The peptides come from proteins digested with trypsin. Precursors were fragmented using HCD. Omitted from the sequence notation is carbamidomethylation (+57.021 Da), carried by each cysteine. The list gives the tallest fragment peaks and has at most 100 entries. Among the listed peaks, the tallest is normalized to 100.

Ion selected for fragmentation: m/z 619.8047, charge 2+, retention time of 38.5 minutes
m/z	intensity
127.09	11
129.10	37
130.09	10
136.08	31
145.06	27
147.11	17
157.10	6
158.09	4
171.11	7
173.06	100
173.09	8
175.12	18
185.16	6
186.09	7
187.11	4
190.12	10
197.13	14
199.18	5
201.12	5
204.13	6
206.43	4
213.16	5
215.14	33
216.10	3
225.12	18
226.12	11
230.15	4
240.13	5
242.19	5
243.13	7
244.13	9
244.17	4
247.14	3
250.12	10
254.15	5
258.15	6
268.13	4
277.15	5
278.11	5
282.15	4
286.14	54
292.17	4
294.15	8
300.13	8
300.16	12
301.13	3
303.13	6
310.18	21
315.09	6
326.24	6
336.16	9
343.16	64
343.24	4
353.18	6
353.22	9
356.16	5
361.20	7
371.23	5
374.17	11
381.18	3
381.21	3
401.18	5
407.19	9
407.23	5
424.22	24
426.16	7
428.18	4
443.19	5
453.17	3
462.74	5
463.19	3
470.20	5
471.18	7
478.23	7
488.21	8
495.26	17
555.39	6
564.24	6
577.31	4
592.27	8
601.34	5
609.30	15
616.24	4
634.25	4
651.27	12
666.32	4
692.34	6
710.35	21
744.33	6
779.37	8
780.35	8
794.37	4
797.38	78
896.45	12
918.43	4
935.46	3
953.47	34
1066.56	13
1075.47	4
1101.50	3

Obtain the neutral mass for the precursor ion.
The value is 1237.595 Da, the product of (m/z − 1.00728) and 2.

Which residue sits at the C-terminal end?
Lysine (K).

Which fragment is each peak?
- y1, 147.11
- y2, 310.18
- y3, 424.22
- y4, 495.26
- y5, 609.30
- y6, 710.35
- y7, 797.38
- y8, 896.45
- y9, 953.47
- y10, 1066.56
- b1, 173.06
- b2, 286.14
- b3, 343.16
- y1-H2O, 129.10
- y1-NH3, 130.09
- y2-H2O, 292.17
- y3-NH3, 407.19
- y4-NH3, 478.23
- y5-NH3, 592.27
- y6-H2O, 692.34
- y7-H2O, 779.37
- y7-NH3, 780.35
- y9-H2O, 935.46
- b2-H2O, 268.13
- b10-NH3, 1075.47
- a1, 145.06
- a2, 258.15
- int. GV, 157.10
- int. NA-CO, 158.09
- int. LG, 171.11
- int. NA, 186.09
- int. VS, 187.11
- int. TN, 216.10
- int. GVS-H2O, 226.12
- int. GVS, 244.13
- int. NY-CO, 250.12
- int. NY, 278.11
- int. NAN, 300.13
- int. STN, 303.13
- int. STNA, 374.17
- int. TNAN, 401.18
- int. NANY, 463.19
- Y immonium, 136.08

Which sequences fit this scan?
1) [+43.0058]-ELGVSTNANYK (prob. 0.99)

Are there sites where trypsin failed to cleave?
It has none.